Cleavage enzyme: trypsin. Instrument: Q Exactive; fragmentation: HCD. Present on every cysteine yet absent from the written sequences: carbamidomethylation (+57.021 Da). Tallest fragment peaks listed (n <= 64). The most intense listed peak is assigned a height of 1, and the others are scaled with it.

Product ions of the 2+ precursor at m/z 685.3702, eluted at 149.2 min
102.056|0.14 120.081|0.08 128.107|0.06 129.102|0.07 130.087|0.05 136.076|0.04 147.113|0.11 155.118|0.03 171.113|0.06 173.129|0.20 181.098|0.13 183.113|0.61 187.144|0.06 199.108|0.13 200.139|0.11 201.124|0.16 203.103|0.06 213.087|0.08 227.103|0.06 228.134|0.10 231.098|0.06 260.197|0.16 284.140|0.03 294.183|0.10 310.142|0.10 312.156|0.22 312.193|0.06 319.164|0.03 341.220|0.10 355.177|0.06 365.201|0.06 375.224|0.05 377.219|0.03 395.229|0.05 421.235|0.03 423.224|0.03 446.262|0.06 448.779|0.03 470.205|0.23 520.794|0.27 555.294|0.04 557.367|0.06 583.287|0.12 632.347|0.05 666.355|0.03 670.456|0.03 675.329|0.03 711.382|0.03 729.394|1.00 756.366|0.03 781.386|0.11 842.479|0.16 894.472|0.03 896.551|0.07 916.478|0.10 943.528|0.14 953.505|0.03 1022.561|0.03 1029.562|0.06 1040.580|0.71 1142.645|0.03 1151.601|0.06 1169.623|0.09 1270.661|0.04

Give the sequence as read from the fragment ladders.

The 2+ precursor at m/z 685.3702 corresponds to a neutral mass of 1368.726 Da.

The y series is read from the C-terminus and starts from water plus a proton (19.018):
y1 147.113: +128.095 = K
y2 260.197: +113.084 = L/I
y3 375.224: +115.027 = D
y4 446.262: +71.038 = A
y5 632.347: +186.085 = W
y6 729.394: +97.047 = P
y7 842.479: +113.085 = L/I
y8 943.528: +101.049 = T
y9 1040.580: +97.052 = P
y10 1169.623: +129.043 = E
y11 1270.661: +101.038 = T
Subtracting the last y ion from MH+: 99.07 = V

The matched peptide reads VTEPTLPWADIK and has a calculated mass of 1368.729 Da. The masses do not tell L from I, so that choice is not read from the ladders.

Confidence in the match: confident, 99%
Peak annotations: 102.056 immonium E | 129.102 y1-H2O | 130.087 y1-NH3 | 147.113 y1 | 173.129 a2 | 181.098 int. PT-H2O | 183.113 b2-H2O | 199.108 int. PT | 201.124 b2 | 203.103 int. TE-CO | 213.087 int. TE-H2O | 227.103 int. EP | 231.098 int. TE | 260.197 y2 | 284.140 int. PW | 294.183 int. PTL-H2O | 312.156 b3-H2O | 312.193 int. PTL | 355.177 int. PWA | 365.201 y6^2+ | 375.224 y3 | 446.262 y4 | 470.205 int. PWAD | 520.794 y9^2+ | 583.287 int. PWADI | 632.347 y5 | 711.382 y6-H2O | 729.394 y6 | 842.479 y7 | 943.528 y8 | 1022.561 y9-H2O | 1040.580 y9 | 1151.601 y10-H2O | 1169.623 y10 | 1270.661 y11
Probable co-eluting peptide: LGLGHDYISSNPELPTLVK (3+), giving 171.113 b2 | 341.220 b4 | 557.367 y5 | 670.456 y6 | 756.366 b7 | 896.551 y8